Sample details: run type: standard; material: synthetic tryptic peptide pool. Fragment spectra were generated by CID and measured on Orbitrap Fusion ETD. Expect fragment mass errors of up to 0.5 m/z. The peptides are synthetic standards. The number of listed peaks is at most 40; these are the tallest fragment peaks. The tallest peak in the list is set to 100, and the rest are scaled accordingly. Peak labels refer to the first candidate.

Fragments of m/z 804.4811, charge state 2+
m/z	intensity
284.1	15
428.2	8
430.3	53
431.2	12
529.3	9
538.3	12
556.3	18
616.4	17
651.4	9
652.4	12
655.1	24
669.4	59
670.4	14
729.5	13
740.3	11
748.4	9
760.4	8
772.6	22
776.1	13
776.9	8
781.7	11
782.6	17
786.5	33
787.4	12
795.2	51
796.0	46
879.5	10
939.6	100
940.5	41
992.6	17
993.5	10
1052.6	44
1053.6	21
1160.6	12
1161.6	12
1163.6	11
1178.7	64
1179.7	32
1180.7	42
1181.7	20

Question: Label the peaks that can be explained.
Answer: 428.2 b4, 430.3 y3, 431.2 y3+i, 529.3 y4, 538.3 b5-H2O, 556.3 b5, 616.4 y5, 651.4 b6-H2O, 652.4 b6-NH3, 655.1 y11(2+), 669.4 b6, 670.4 b6+i, 729.5 y6, 748.4 b7-H2O, 795.2 precursor-H2O(2+), 879.5 b8, 939.6 y8, 940.5 y8+i, 992.6 b9, 993.5 b9+i, 1052.6 y9, 1053.6 y9+i, 1160.6 b11-H2O, 1163.6 y10-NH3, 1178.7 b11, 1179.7 b11+i, 1180.7 y10, 1181.7 y10+i

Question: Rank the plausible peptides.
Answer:
#1 LGEKQLPILSVPWK [0.99]

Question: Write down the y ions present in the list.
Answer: y3, y4, y5, y6, y8, y9, y10 and y11.

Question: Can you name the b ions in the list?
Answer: b4, b5, b6, b8, b9 and b11.

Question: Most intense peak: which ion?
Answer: You are looking at y8 at m/z 939.6, which corresponds to the last 8 residues (PILSVPWK), charge 1+.